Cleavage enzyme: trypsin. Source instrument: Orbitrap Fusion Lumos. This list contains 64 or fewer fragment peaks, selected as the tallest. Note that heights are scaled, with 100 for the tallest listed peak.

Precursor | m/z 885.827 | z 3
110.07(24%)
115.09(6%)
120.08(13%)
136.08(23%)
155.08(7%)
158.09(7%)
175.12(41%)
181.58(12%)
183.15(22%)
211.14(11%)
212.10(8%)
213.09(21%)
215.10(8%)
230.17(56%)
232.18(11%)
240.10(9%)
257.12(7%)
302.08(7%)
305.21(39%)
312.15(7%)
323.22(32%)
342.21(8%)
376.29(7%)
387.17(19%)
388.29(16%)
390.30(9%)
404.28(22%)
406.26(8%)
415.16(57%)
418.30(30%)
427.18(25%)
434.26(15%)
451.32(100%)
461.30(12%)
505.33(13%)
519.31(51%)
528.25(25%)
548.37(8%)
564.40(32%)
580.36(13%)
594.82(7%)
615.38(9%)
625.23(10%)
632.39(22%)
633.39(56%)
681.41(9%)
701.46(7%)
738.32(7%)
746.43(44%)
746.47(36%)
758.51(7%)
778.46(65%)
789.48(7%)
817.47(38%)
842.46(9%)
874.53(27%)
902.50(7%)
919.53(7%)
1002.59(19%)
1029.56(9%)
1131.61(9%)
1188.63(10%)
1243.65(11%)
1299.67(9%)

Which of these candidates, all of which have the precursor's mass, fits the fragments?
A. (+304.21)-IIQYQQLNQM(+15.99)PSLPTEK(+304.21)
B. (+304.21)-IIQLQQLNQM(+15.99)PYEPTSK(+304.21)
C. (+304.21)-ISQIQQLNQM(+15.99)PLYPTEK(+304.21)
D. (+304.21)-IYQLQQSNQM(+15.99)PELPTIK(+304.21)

The answer is (+304.21)-ISQIQQLNQM(+15.99)PLYPTEK(+304.21), option C. b and y ions with a match: 5 for A, 2 for B, 10 for C and 3 for D.

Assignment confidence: firm
Fragment ions: 451.32 y1; 778.46 y4; 633.39 b3; 305.21 cleaved tag; 746.47 b4; 418.30 b1; 874.53 b5; 136.08 Y immonium; 1002.59 b6; 580.36 y2; 505.33 b2; 390.30 a1; 615.38 b3-H2O; 681.41 y3